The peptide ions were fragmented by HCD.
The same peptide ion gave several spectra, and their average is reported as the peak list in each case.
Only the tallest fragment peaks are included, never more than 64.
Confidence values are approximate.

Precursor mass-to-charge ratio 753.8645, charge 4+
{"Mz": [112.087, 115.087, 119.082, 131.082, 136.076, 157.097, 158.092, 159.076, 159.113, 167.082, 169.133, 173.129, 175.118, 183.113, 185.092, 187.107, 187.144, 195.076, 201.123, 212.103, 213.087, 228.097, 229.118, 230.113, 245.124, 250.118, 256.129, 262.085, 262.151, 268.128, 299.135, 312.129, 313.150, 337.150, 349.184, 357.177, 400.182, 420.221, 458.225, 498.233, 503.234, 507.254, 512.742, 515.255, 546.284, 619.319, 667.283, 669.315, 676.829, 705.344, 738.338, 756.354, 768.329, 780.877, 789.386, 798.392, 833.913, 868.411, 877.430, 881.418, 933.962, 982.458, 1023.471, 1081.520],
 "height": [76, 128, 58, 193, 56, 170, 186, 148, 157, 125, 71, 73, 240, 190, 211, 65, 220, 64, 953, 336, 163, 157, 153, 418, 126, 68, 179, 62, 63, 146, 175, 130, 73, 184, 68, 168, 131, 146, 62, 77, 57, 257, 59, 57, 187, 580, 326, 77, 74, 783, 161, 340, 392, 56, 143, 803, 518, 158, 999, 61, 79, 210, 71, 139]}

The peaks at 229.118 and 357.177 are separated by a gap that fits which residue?
Gap 128.059: glutamine (Q), residue mass 128.059.

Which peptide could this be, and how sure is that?
1. DIQM(+57.02)TQSPSTLSASVGDRVTITC(+57.02)SASSR [0.99]

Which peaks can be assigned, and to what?
175.118 = y1; 262.151 = y2; 349.184 = y3; 420.221 = y4; 507.254 = y5; 667.283 = y6; 768.329 = y7; 881.418 = y8; 982.458 = y9; 1081.520 = y10; 619.319 = y11++; 676.829 = y12++; 705.344 = y13++; 798.392 = y15++; 833.913 = y16++; 877.430 = y17++; 933.962 = y18++; 229.118 = b2; 357.177 = b3; 158.092 = y1-NH3; 245.124 = y2-NH3; 789.386 = y15-H2O++; 201.123 = a2; 131.082 = internal SA-CO; 157.097 = internal VG; 159.076 = internal SA; 159.113 = internal SV-CO; 167.082 = internal SP-H2O; 185.092 = internal SP; 187.107 = internal SV; 212.103 = internal TQ-H2O; 230.113 = internal TQ; 262.085 = internal TC(+57.02); 313.150 = internal QSP; 400.182 = internal QSPS; 112.087 = immonium R-NH3

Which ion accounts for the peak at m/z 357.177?
That peak, m/z 357.177, is b3: the first 3 residues (DIQ), charge 1+.